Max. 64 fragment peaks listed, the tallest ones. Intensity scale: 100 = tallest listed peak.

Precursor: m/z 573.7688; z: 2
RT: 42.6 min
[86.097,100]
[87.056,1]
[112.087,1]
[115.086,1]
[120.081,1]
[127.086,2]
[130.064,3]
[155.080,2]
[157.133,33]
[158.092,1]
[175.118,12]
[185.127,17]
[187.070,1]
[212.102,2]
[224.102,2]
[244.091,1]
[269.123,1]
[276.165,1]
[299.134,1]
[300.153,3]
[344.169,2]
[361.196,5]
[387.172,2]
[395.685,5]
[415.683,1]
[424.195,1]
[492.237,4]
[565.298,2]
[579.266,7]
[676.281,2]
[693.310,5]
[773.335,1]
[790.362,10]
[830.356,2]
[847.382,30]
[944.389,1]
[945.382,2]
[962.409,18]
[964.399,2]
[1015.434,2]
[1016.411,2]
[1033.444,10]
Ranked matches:
  IADGPNSMWR, 99%
Mods: none; Precursor error: -5.0 ppm; Cleavages seen: 9 of 9; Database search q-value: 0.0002; Protein match: Threonine synthase (thrC, A0A0K2GD70)
Interpreted peaks: immonium L/I at 86.097; immonium N at 87.056; immonium R-NH3 at 112.087; int GP-CO at 127.086; int GP at 155.080; a2 at 157.133; y1-NH3 at 158.092; y1 at 175.118; b2 at 185.127; int AD at 187.070; int PN at 212.102; int ADG at 244.091; int GPN at 269.123; int PNS at 299.134; b3 at 300.153; y2-NH3 at 344.169; y2 at 361.196; y6-NH3 2+ at 387.172; y6 2+ at 395.685; y7-NH3 2+ at 415.683; y7 2+ at 424.195; y3 at 492.237; y4 at 579.266; y5-NH3 at 676.281; y5 at 693.310; y6-NH3 at 773.335; y6 at 790.362; y7-NH3 at 830.356; y7 at 847.382; y8-NH3 at 945.382; y8 at 962.409; y9-H2O at 1015.434; y9-NH3 at 1016.411; y9 at 1033.444

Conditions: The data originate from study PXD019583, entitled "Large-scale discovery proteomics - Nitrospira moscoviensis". The sample derives from Nitrospira moscoviensis. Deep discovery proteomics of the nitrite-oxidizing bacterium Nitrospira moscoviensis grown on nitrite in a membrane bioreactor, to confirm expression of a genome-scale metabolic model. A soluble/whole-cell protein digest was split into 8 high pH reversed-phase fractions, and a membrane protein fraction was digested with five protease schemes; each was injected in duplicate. Digestion enzyme: trypsin. Analysis was carried out on Q Exactive.